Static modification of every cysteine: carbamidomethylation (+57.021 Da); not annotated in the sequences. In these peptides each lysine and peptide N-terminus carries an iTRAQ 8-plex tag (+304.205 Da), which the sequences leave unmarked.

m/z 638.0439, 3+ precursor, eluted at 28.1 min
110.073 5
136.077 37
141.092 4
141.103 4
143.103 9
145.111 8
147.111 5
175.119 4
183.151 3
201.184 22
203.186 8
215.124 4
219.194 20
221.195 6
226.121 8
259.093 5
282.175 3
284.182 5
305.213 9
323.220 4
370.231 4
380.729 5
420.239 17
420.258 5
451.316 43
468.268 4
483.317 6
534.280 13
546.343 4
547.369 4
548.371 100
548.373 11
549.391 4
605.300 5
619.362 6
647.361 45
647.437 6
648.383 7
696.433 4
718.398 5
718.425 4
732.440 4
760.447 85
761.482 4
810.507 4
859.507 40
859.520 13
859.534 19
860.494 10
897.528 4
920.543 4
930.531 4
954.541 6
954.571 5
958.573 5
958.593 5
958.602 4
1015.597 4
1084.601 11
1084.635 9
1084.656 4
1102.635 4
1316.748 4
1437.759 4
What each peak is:
m/z 451.316: y1 +K
m/z 548.371: y2 +P
m/z 647.437: y3 +V
m/z 810.507: y4 +Y
m/z 897.528: y5 +S
m/z 954.571: y6 +G
m/z 420.239: b1 +N(deam)
m/z 534.280: b3 +GG
m/z 647.361: b4 +L
m/z 760.447: b5 +I
m/z 859.520: b6 +V
m/z 958.593: b7 +V
m/z 1015.597: b8 +G
m/z 1102.635: b9 +S
m/z 1084.635: b9-H2O
m/z 136.077: Y immonium
m/z 305.213: cleaved tag
Top hit: N(deam)GGLIVVGSYVPK
Match confidence: almost certain, 99%
PTMs: deamidation on N1; Molecular formula: C74[13C]14H146N20[15N]2O24; Theoretical neutral mass: 1911.1291 Da

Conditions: Sampled organism(s): Arachis hypogaea. Experimental condition: run type: fraction series; material: shell; extract: high-pH reversed-phase peptide fraction; itraq channels: mixed treatment conditions. Proteins were subjected to digestion with trypsin. The instrument in this experiment was TripleTOF 5600.